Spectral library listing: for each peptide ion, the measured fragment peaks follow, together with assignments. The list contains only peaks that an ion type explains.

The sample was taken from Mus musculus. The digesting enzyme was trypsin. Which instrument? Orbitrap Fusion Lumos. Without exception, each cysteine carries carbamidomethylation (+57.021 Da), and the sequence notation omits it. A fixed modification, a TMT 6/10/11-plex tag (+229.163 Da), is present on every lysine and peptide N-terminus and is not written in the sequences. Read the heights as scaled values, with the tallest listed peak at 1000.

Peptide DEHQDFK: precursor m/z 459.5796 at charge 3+
120.081   364 [imm. F]
230.171   1000 [whole tag]
262.176   31 [y2^2]
306.153   60 [b3^2]
345.198   425 [b1]
374.713   33 [y4-H2O^2]
376.277   817 [y1]
419.183   38 [b5-NH3^2]
427.696   42 [b5^2]
446.246   351 [a2]
474.241   701 [b2]
523.345   318 [y2]
583.304   155 [a3]
611.300   167 [b3]
638.372   232 [y3]
766.431   46 [y4]
Est. probability: 98%

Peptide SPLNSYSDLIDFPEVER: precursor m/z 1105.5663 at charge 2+
120.081   89 [imm. F]
136.076   135 [imm. Y]
158.093   63 [y1-NH3]
175.119   497 [y1]
183.149   159 [PL-CO internal]
199.108   99 [PE-CO internal]
201.124   75 [DL-CO internal]
202.082   46 [NS internal]
211.145   72 [PL internal]
217.134   55 [FP-CO internal]
227.103   338 [PE internal]
228.135   46 [LN internal]
229.119   81 [DL internal]
230.171   1000 [whole tag]
245.129   51 [FP internal]
287.136   76 [y2-NH3]
289.208   401 [a1]
304.162   59 [y2]
316.150   38 [SDL internal]
317.203   526 [b1]
325.188   74 [PLN internal]
326.172   146 [PEV internal]
342.202   37 [DLI internal]
374.172   106 [FPE internal]
386.204   33 [y3-NH3]
403.231   149 [y3]
412.220   52 [PLNS internal]
414.255   51 [b2]
455.213   30 [PEVE internal]
499.345   71 [a3]
527.340   84 [b3]
612.299   59 [y5-NH3]
629.327   164 [y5]
641.383   151 [b4]
700.421   89 [a5]
710.406   45 [b5-H2O]
728.415   136 [b5]
759.371   93 [y6-NH3]
776.396   925 [y6]
863.485   47 [a6]
891.422   98 [y7]
891.480   46 [b6]
1004.514   41 [y8]
1005.512   49 [y8 13C]
1093.542   157 [b8]
1094.542   160 [b8 13C]
1117.590   114 [y9]
1118.594   118 [y9 13C]
1206.618   59 [b9]
Est. probability: 99%

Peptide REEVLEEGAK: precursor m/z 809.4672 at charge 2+
230.170   946 [whole tag]
376.276   401 [y1]
386.271   246 [b1]
447.312   111 [y2]
498.287   117 [b2-NH3]
504.335   354 [y3]
515.315   61 [b2]
627.330   229 [b3-NH3]
633.377   247 [y4]
644.357   354 [b3]
726.399   230 [b4-NH3]
743.426   94 [b4]
744.413   59 [y5-H2O]
762.419   143 [y5]
800.465   68 [parent-H2O^2]
800.952   1000 [parent-NH3^2]
839.482   180 [b5-NH3]
875.502   140 [y6]
957.560   131 [a6]
968.522   140 [b6-NH3]
974.571   122 [y7]
985.550   311 [b6]
1086.600   140 [a7]
1114.595   112 [b7]
1214.655   186 [y9-H2O]
1225.621   53 [b9-NH3]
1232.657   88 [y9]
Est. probability: 99%

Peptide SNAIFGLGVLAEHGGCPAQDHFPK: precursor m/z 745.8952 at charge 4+
120.081   179 [imm. F]
133.043   25 [imm. C(cam)]
143.118   19 [GL-CO internal]
157.133   17 [AI-CO internal]
169.097   22 [PA internal]
171.113   18 [GL internal]
185.129   24 [AI internal]
195.088   33 [HG internal]
205.098   17 [FG internal]
225.098   41 [DH-CO internal]
228.134   20 [GLG internal]
230.170   315 [whole tag]
237.168   22 [y2^2]
249.099   33 [EH-H2O internal]
253.094   34 [DH internal]
257.140   50 [HF-CO internal]
267.109   27 [EH internal]
270.182   18 [LGV internal]
285.135   30 [HF internal]
297.156   33 [PAQ internal]
317.203   40 [b1]
320.136   17 [AEH-H2O internal]
338.147   21 [AEH internal]
375.203   24 [FGLG internal]
376.276   273 [y1]
412.141   60 [HGGC internal]
412.183   74 [PAQD internal]
431.245   84 [b2]
451.231   18 [LAEH internal]
473.329   1000 [y2]
474.288   74 [a3]
491.770   21 [y6-H2O^2]
502.283   315 [b3]
549.243   24 [PAQDH internal]
584.820   55 [y8^2]
587.372   56 [a4]
615.367   358 [b4]
620.398   163 [y3]
696.311   18 [PAQDHF internal]
721.857   54 [y11^2]
722.358   55 [y11^2 13C]
757.457   83 [y4]
762.436   163 [b5]
790.386   31 [y12^2]
790.886   36 [y12^2 13C]
798.442   18 [b14^2]
798.943   28 [b14^2 13C]
819.457   384 [b6]
826.953   21 [b15^2]
872.483   37 [y5]
904.546   49 [a7]
906.968   58 [b16^2]
932.541   100 [b7]
989.562   301 [b8]
991.015   19 [b18^2]
1060.635   34 [a9]
1088.631   134 [b9]
1112.559   21 [b20^2]
1113.058   47 [b20^2 13C]
1168.635   34 [y8]
1201.717   52 [b10]
1272.751   30 [b11]
1401.792   41 [b12]
1442.709   17 [y11]
Est. probability: 99%

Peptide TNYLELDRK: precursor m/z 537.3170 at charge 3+
136.076   257 [imm. Y]
230.171   1000 [whole tag]
258.179   30 [y2-NH3^2]
266.693   336 [y2^2]
303.224   51 [a1]
324.206   27 [y3^2]
331.219   107 [b1]
376.277   585 [y1]
380.748   237 [y4^2]
445.262   345 [b2]
501.811   35 [y6^2]
515.351   113 [y2-NH3]
532.378   49 [y2]
580.330   178 [a3]
583.344   50 [y7^2]
608.325   493 [b3]
617.836   34 [b8^2]
630.378   225 [y3-NH3]
640.365   79 [y8^2]
693.415   41 [a4]
721.409   203 [b4]
743.462   117 [y4-NH3]
822.457   59 [a5]
850.452   259 [b5]
872.504   101 [y5-NH3]
889.530   48 [y5]
985.589   28 [y6-NH3]
1002.615   39 [y6]
1078.561   110 [b7]
1165.674   26 [y7]
Est. probability: 99%